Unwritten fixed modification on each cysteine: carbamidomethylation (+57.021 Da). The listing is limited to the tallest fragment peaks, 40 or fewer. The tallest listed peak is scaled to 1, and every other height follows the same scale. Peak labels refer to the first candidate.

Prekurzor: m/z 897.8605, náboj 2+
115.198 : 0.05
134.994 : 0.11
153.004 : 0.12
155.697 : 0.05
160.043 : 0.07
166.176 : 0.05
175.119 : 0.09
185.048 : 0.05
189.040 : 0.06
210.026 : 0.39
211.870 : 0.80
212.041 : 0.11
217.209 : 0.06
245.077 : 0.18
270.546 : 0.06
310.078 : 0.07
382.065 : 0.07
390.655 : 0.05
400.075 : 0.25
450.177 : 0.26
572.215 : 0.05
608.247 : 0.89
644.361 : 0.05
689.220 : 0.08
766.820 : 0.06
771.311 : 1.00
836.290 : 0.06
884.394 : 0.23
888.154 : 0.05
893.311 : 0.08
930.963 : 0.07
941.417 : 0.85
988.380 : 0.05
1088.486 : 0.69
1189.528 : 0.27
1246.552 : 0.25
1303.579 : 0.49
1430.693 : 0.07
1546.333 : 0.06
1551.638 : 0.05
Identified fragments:
771.311  y6
608.247  y5
941.417  y8
1088.486  y9
1303.579  y12
1189.528  y10
450.177  y3
1246.552  y11
884.394  y7
245.077  b2
175.119  y1
689.220  b7-H2O
893.311  b9-H2O
836.290  b8-H2O
766.820  y14-H2O^2
Call: N(+0.98)ESCGGTFGIYGTCDR
Est. probability: 0.99
Modifications: deamidation on N1
Elemental formula: C72H107N21O29S2
Monoisotopic mass: 1793.6985 Da
Error: +4.4 ppm
Cleavages seen: 11 of 15
Protein match: Cysteine-rich motor neuron 1 protein (CRIM1, Q9NZV1)
Precursor neutral mass: 1793.706 Da
Order taken from the database: N1-E2, S3-C4, G12-T13, C14-D15

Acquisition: Sample from Homo sapiens. Experimental condition: strain: U2OS; material: cells; method: Q Exactive HF; fraction: F1. The enzyme used for digestion was trypsin. Fragmentation: HCD.